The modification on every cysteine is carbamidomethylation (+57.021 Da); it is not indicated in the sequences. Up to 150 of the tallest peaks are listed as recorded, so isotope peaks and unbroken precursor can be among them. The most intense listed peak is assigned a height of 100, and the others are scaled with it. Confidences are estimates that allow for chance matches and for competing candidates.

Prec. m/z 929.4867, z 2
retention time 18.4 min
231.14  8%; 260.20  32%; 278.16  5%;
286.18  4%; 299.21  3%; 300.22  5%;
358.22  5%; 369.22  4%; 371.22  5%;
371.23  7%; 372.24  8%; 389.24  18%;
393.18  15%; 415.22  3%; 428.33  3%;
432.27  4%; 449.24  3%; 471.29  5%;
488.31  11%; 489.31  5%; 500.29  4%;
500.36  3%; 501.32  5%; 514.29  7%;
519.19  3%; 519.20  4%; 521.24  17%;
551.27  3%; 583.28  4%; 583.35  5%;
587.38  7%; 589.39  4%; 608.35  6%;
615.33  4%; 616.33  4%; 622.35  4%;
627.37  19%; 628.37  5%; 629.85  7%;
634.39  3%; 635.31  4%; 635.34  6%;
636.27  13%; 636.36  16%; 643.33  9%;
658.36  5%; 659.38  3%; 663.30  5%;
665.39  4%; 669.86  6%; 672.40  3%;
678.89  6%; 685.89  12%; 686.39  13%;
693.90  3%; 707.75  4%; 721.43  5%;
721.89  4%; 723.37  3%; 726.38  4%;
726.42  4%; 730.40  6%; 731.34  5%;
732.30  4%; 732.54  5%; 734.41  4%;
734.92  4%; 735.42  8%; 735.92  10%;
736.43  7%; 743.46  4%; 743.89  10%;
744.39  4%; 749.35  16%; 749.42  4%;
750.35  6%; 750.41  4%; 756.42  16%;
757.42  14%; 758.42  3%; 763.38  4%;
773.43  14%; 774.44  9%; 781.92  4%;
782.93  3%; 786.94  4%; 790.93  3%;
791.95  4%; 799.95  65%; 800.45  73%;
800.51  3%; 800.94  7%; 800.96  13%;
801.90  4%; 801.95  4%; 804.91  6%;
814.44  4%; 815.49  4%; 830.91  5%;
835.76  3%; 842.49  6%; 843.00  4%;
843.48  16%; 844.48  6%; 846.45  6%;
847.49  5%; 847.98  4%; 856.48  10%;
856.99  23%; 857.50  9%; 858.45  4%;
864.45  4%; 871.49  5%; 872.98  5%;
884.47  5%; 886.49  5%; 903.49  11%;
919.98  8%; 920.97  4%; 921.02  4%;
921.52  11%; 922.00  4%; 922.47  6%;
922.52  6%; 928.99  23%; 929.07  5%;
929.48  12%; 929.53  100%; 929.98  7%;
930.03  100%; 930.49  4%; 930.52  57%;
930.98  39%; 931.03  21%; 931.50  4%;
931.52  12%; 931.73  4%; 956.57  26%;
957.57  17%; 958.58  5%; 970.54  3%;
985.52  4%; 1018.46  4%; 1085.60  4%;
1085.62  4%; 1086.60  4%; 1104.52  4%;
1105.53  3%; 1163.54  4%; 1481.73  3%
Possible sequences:
* IKEETELIEGEVVEIQ: 99%
Modified residues: none | Molecular formula: C81H136N18O31 | Monoisotopic mass: 1856.9619 Da | Backbone bonds with an ion: 11 of 15 | Protein's organism: Saccharomyces cerevisiae | Stretches of unproven order: I1-E3, T5-E6, G10-E11
Ion assignments: {"260.20": "y2", "371.23": "b3", "372.24": "y3-NH3", "389.24": "y3", "471.29": "y4-NH3", "488.31": "y4", "500.29": "b4", "583.35": "b5-H2O", "587.38": "y5", "636.36": "b11^2", "685.89": "b12^2", "730.40": "b6", "756.42": "y7-NH3", "773.43": "y7", "774.44": "y7 13C", "799.95": "b14^2", "815.49": "a7", "843.48": "b7", "844.48": "b7 13C", "856.48": "b15^2", "884.47": "y8-H2O", "956.57": "b8", "957.57": "b8 13C", "1085.60": "b9"}

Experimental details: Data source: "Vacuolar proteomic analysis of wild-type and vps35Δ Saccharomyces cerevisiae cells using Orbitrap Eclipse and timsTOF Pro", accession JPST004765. Sample species: Saccharomyces cerevisiae. Sample details: strain: BY4741; material: isolated vacuoles; genotype: vps35 deletion; time: stationary phase. Protease for the digest: trypsin. Fragment masses are of low resolution, good to about 0.5 m/z.